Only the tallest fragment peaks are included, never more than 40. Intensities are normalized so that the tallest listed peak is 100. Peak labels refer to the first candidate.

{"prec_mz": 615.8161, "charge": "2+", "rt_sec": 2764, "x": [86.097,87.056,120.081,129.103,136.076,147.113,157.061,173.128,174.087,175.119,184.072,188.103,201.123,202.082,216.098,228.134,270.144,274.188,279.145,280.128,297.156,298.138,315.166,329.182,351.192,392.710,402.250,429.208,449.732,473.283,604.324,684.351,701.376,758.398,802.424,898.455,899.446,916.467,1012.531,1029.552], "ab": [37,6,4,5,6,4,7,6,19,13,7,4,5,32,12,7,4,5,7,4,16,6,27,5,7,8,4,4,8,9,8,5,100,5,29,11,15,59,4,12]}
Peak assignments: 175.119 -> y1 | 274.188 -> y2 | 402.250 -> y3 | 473.283 -> y4 | 604.324 -> y5 | 701.376 -> y6 | 351.192 -> y6^2 | 802.424 -> y7 | 916.467 -> y8 | 1029.552 -> y9 | 202.082 -> b2 | 315.166 -> b3 | 429.208 -> b4 | 684.351 -> y6-NH3 | 392.710 -> y7-H2O^2 | 898.455 -> y8-H2O | 899.446 -> y8-NH3 | 449.732 -> y8-H2O^2 | 1012.531 -> y9-NH3 | 184.072 -> b2-H2O | 297.156 -> b3-H2O | 298.138 -> b3-NH3 | 87.056 -> a1 | 174.087 -> a2 | 173.128 -> internal SL-CO | 188.103 -> internal NT-CO | 201.123 -> internal SL | 216.098 -> internal NT | 228.134 -> internal LN | 329.182 -> internal LNT | 86.097 -> imm. L/I
Rank 1: NSLNTPMAQVR - confident
Chemical formula: C50H87N17O17S
Calculated monoisotopic mass: 1229.6187 Da
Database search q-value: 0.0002
Protein match: Dipeptidyl-peptidase (PBR_0035, D8DXK2)
Residues: 292-302
Precursor neutral mass: 1229.618 Da

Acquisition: The sample originates from Segatella baroniae B14. Recorded for this sample: strain: B14; material: cells; medium: M2-B. For digestion, trypsin was used. Acquisition: HCD on Q Exactive HF.